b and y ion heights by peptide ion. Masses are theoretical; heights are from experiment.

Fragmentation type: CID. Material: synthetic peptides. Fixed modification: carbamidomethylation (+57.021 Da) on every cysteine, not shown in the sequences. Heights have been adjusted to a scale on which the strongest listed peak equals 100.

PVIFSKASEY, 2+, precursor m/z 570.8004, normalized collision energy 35
182.081	15	y1
197.128	37	b2
310.213	28	b3
311.124	5	y2
342.664	8	y6++
398.156	3	y3
416.198	2	y7++
457.281	13	b4
469.193	2	y4
472.740	2	y8++
480.263	33	b9++
544.313	5	b5
597.288	8	y5
672.408	4	b6
684.320	28	y6
743.445	12	b7
830.477	14	b8
831.388	76	y7
944.472	100	y8
959.520	36	b9
1043.541	6	y9

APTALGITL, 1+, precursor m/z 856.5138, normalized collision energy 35
270.145	3	b3
341.182	2	b4
454.266	13	b5
511.287	27	b6
516.339	5	y5
587.376	4	y6
624.372	100	b7
688.424	2	y7
725.419	33	b8
785.477	2	y8

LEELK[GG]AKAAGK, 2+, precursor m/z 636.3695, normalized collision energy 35
204.134	12	y2
243.134	2	b2
275.171	22	y3
346.208	27	y4
364.203	1	b5++
372.177	4	b3
399.721	7	b6++
450.785	5	y8++
463.769	3	b7++
485.261	44	b4
499.287	3	b8++
515.306	12	y9++
534.806	7	b9++
545.341	32	y6
563.317	5	b10++
579.828	100	y10++
727.398	39	b5
787.478	63	y7
798.436	4	b6
926.531	16	b7
997.568	27	b8
1029.605	21	y9
1068.605	42	b9
1125.626	23	b10

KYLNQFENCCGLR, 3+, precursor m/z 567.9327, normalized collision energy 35
173.116	3	y3++
175.119	16	y1
203.128	2	b3++
253.131	3	y4++
260.150	6	b4++
288.203	15	y2
292.166	3	b2
324.179	8	b5++
333.147	22	y5++
345.224	39	y3
390.168	56	y6++
397.713	24	b6++
405.250	5	b3
454.689	18	y7++
462.235	72	b7++
505.255	69	y4
519.293	80	b4
528.224	80	y8++
592.253	15	y9++
599.271	43	b9++
647.351	58	b5
649.274	30	y10++
665.286	87	y5
679.287	28	b10++
705.816	12	y11++
707.798	10	b11++
764.340	31	b12++
779.329	100	y6
787.348	14	y12++
794.420	63	b6
908.371	33	y7
923.462	22	b7
1037.505	5	b8
1055.440	2	y8

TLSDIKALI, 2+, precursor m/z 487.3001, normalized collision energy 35
215.139	30	b2
245.186	2	y2
302.171	3	b3
380.234	2	y7++
417.198	3	b4
421.753	6	b8++
436.776	3	y8++
444.318	6	y4
530.282	4	b5
557.402	5	y5
658.377	1	b6
672.429	6	y6
729.414	4	b7
759.461	100	y7
842.498	21	b8

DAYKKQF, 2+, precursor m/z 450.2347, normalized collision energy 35
166.086	11	y1
187.071	12	b2
239.618	2	b4++
275.671	8	y4++
294.145	8	y2
350.135	16	b3
357.203	60	y5++
367.695	16	b6++
392.721	100	y6++
422.240	16	y3
478.230	3	b4
550.335	31	y4
606.325	19	b5
713.398	21	y5
734.383	9	b6

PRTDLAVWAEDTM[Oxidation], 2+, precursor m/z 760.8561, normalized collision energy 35
254.161	5	b2
267.101	18	y2
327.682	5	b6++
355.209	6	b3
382.128	20	y3
470.236	18	b4
505.775	6	b9++
511.170	20	y4
570.296	8	b10++
582.208	55	y5
583.320	29	b5
627.809	17	b11++
654.357	55	b6
678.333	41	b12++
712.330	32	y12++
753.425	79	b7
768.287	20	y6
867.355	21	y7
938.392	5	y8
939.505	100	b8
1010.542	64	b9
1051.476	9	y9
1139.584	48	b10
1254.611	38	b11
1355.659	14	b12

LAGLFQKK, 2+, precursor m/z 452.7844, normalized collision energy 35
147.113	6	y1
185.128	22	b2
242.150	35	b3
275.208	10	y2
332.213	2	y5++
355.234	6	b4
360.724	100	y6++
396.242	95	y7++
403.266	6	y3
502.302	3	b5
550.335	47	y4
630.361	4	b6
663.419	77	y5
720.440	87	y6
758.456	8	b7
791.477	20	y7

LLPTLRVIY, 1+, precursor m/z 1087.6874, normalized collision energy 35
425.276	3	b4
538.360	4	b5
550.335	43	y4
663.419	47	y5
694.461	81	b6
764.466	2	y6
793.529	48	b7
861.519	40	y7
906.614	100	b8
974.603	5	y8

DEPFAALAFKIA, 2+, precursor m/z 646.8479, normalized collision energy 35
203.139	10	y2
245.077	6	b2
331.234	10	y3
331.715	4	y6++
367.234	1	y7++
402.753	3	y8++
478.302	12	y4
489.198	6	b4
524.813	56	y10++
545.782	46	b10++
549.340	16	y5
560.235	12	b5
589.334	26	y11++
602.324	100	b11++
631.272	71	b6
662.424	10	y6
733.461	7	y7
744.356	32	b7
804.498	6	y8
815.393	19	b8
951.566	1	y9
962.462	40	b9
1048.619	9	y10
1090.557	89	b10
1203.641	4	b11

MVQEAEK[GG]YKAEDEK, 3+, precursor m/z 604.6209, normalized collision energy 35
231.116	14	b2
276.155	27	y2
359.175	8	b3
360.182	2	y6++
391.182	1	y3
441.714	2	y7++
488.217	5	b4
520.225	2	y4
559.254	4	b5
562.783	6	y8++
591.262	6	y5
611.300	2	b9++
627.304	15	y9++
646.819	3	b10++
662.823	23	y10++
688.297	3	b6
719.357	7	y6
727.344	44	y11++
768.854	45	b12++
791.373	100	y12++
833.375	3	b13++
840.907	18	y13++
930.435	1	b7
1093.498	3	b8